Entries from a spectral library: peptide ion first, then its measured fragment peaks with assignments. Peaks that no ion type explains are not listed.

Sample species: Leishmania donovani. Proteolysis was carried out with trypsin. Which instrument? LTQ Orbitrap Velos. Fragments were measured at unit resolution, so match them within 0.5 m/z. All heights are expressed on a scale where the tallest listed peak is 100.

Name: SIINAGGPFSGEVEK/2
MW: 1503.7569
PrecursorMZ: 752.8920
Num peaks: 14
296.13 7 b3-H2O+
482.21 11 b5-NH3+
486.24 6 y4-H2O+
499.27 10 b5+
561.23 21 y5+
648.34 7 y6+
840.47 8 b9-NH3+
892.46 21 y8+
949.47 38 y9+
1006.49 100 y10+
1077.49 50 y11+
1174.59 7 y12-NH3+
1191.56 23 y12+
1340.70 8 b14-H2O+
Certainty: almost certain, 99%

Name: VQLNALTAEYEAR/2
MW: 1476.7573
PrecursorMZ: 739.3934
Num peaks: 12
357.32 19 y3-H2O+
358.29 28 y3-NH3+
526.35 26 b5+
538.35 21 y4+
622.51 22 b6-NH3+
639.53 20 b6+
667.40 51 y5+
839.46 100 y7+
952.56 70 y8+
1103.60 18 b10+
1137.54 23 y10+
1250.73 36 y11+
Certainty: almost certain, 99%